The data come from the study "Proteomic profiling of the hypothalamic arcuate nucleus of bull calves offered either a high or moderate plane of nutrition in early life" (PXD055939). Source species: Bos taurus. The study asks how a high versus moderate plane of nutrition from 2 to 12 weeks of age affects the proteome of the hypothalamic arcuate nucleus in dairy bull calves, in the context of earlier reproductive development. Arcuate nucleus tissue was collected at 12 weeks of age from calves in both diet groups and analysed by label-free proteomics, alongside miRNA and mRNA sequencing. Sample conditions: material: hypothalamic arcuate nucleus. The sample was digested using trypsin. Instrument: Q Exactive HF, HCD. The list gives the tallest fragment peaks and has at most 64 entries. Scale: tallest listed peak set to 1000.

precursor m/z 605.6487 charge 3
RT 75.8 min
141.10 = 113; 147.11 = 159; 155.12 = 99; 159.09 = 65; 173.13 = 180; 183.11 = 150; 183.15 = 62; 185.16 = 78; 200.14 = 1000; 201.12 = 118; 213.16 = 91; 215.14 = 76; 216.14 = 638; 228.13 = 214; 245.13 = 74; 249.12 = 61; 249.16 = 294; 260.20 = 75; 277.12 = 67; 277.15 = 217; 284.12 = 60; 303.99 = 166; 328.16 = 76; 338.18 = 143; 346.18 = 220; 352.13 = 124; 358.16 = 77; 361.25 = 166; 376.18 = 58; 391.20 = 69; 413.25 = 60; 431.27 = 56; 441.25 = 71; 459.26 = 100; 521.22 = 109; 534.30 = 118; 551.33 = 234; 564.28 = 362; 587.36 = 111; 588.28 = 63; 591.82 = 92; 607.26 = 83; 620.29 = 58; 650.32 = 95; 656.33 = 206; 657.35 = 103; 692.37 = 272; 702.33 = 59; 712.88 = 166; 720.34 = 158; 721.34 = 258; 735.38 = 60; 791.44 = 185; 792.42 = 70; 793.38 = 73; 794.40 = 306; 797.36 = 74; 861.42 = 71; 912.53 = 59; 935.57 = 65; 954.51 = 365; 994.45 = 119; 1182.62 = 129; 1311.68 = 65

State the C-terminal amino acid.
Arginine, written R.

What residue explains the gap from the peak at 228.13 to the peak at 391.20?
Here the gap is 163.07, a match for tyrosine (Y) with its residue mass of 163.06.

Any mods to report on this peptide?
None.

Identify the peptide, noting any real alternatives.
NIYLEDIYVKPEYR, probability 99%

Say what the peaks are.
- y2+, 338.18
- y4+, 564.28
- y5+, 692.37
- y6+, 791.44
- y7+, 954.51
- y8++, 534.30
- y9+, 1182.62
- y9++, 591.82
- y10++, 656.33
- y11++, 712.88
- y12++, 794.40
- b2+, 228.13
- b3+, 391.20
- a2+, 200.14
- LED internal, 358.16

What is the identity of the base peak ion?
For m/z 200.14, the assignment is a2+: the first 2 residues (NI), charge 1+, minus CO.